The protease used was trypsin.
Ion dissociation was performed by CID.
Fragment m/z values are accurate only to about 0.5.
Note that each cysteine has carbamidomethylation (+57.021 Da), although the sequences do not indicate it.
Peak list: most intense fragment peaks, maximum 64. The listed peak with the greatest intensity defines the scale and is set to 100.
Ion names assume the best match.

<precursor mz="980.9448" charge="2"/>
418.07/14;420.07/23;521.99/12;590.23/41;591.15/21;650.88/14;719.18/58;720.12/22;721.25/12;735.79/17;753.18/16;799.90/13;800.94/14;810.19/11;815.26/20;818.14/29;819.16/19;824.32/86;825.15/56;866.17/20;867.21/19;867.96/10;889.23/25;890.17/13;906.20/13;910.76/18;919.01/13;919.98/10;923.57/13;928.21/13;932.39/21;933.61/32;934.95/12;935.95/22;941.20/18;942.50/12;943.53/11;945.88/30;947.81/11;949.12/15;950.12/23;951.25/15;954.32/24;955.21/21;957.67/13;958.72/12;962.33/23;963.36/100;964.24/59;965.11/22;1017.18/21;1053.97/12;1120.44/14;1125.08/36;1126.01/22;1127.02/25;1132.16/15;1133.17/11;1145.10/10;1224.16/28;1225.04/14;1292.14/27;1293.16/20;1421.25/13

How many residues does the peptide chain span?
Length: 18 residues.

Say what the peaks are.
{"y15++": 824.32, "y7": 719.18, "y6": 590.23, "b10-H2O": 1125.08, "y8": 818.14, "b11-H2O": 1224.16, "y9": 889.23, "y4": 420.07, "b10-H2O isotope": 1126.01, "y7 isotope": 720.12, "y10": 1017.18, "y6 isotope": 591.15, "y8 isotope": 819.16, "y11": 1132.16, "b6-H2O": 650.88, "b11-H2O isotope": 1225.04, "y9 isotope": 890.17, "y13": 1421.25, "b5-H2O": 521.99, "y11 isotope": 1133.17}

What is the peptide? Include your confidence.
EPSPEECDQAVEGLSSVK - 0.99

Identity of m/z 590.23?
The ion y6 accounts for m/z 590.23: the last 6 residues (GLSSVK), charge 1+.

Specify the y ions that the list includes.
y4, y6, y7, y8, y9, y10, y11, y13 and y15.

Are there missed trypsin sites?
No, none.